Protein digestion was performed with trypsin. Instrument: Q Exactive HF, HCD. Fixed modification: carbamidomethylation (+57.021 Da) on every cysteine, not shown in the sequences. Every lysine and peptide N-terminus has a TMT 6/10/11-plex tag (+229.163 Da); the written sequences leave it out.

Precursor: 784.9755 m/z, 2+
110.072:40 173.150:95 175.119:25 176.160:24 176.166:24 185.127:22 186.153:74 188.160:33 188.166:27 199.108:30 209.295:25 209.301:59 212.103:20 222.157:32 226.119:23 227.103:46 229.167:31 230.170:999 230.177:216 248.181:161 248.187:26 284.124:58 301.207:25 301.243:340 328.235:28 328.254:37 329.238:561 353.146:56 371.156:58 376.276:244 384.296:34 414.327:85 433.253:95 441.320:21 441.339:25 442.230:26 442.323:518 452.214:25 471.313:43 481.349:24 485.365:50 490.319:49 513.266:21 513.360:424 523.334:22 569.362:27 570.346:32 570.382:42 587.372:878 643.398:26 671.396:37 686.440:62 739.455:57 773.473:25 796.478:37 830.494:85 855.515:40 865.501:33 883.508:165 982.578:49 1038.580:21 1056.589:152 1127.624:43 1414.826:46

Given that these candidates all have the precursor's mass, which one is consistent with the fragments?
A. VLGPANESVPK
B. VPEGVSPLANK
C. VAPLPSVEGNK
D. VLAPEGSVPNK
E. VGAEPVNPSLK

Candidate D. Matched b and y ions stand at 4 for A, 3 for B, 3 for C, 15 for D and 2 for E.

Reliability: firm, 99%
Marked peaks: int LA = 185.127, int PE-CO = 199.108, int PN = 212.103, int PE = 227.103, intact tag = 230.170, int PEG = 284.124, a(1) = 301.243, b(1) = 329.238, int PEGS = 371.156, y(1) = 376.276, a(2) = 414.327, b(2) = 442.323, a(3) = 485.365, y(2) = 490.319, b(3) = 513.360, y(3)-H2O = 569.362, y(3)-NH3 = 570.346, y(3) = 587.372, y(4) = 686.440, b(5) = 739.455, y(5) = 773.473, b(6) = 796.478, y(6) = 830.494, a(7) = 855.515, b(7)-H2O = 865.501, b(7) = 883.508, b(8) = 982.578, y(8)-H2O = 1038.580, y(8) = 1056.589, y(9) = 1127.624